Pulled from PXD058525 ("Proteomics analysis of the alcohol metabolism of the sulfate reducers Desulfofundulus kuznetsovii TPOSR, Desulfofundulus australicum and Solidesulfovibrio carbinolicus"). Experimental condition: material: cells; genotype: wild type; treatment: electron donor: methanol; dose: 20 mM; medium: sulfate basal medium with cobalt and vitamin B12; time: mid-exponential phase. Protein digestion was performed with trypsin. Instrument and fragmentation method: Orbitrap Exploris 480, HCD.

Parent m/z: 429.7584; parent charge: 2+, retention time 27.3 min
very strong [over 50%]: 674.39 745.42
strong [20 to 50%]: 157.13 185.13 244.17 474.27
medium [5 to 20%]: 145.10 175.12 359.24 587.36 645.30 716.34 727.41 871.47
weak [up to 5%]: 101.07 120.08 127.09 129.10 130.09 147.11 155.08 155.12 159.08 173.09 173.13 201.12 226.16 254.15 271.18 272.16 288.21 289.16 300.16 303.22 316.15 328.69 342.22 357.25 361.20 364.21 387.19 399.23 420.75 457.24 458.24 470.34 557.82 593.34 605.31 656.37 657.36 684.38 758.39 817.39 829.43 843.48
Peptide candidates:
* IASLDALR (confidence 99%)
Mods: none; Chemical formula: C37H67N11O12; Calculated monoisotopic mass: 857.4971 Da; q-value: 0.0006; Order taken from the database: none
Labelled peaks: 175.12 y1; 288.21 y2; 359.24 y3; 474.27 y4; 587.36 y5; 674.39 y6; 745.42 y7; 185.13 b2; 272.16 b3; 271.18 y2-NH3; 342.22 y3-NH3; 457.24 y4-NH3; 656.37 y6-H2O; 657.36 y6-NH3; 328.69 y6-H2O++; 727.41 y7-H2O; 364.21 y7-H2O++; 254.15 b3-H2O; 157.13 a2; 244.17 a3; 420.75 precursor-H2O++; 159.08 int. AS; 173.13 int. SL-CO; 201.12 int. SL; 300.16 int. LDA; 316.15 int. SLD; 387.19 int. ASLD